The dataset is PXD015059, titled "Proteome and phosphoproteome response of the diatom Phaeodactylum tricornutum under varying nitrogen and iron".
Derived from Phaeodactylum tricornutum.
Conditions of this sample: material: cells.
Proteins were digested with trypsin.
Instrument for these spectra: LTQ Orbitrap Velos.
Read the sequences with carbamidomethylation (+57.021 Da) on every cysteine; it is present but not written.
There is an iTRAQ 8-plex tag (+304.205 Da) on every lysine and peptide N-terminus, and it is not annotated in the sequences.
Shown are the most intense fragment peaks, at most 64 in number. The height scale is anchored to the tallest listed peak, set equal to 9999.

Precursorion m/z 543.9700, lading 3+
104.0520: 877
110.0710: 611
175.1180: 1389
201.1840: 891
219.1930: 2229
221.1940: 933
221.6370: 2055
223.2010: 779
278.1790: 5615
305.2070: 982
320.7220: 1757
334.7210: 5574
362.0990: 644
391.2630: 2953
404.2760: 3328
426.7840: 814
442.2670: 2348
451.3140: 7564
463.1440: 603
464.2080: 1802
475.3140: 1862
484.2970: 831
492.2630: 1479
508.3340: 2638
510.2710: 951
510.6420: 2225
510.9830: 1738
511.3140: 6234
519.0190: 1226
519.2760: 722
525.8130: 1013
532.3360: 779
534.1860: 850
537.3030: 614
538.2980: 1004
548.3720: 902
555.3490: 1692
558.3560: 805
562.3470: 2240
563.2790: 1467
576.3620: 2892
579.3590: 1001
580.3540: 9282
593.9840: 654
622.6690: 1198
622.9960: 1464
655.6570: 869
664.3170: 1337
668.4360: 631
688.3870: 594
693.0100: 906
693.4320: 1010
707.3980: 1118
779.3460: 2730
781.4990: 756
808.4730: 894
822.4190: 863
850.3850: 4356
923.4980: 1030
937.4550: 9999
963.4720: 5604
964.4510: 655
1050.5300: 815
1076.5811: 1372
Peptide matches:
- VATMDDIEK 99%
Matched intensity: 38% | Cleavages seen: 8 of 8 | Neutral mass: 1628.888 Da | Residues the ladder does not order: none
Annotated peaks: 451.3140 -> y1+, 580.3540 -> y2+, 693.4320 -> y3+, 808.4730 -> y4+, 923.4980 -> y5+, 404.2760 -> b1+, 475.3140 -> b2+, 576.3620 -> b3+, 707.3980 -> b4+, 822.4190 -> b5+, 937.4550 -> b6+, 1050.5300 -> b7+, 562.3470 -> y2-H2O+, 558.3560 -> b3-H2O+, 548.3720 -> a3+, 538.2980 -> p-NH3+++, 362.0990 -> int MDD, 463.1440 -> int TMDD, 104.0520 -> immonium M, 305.2070 -> intact tag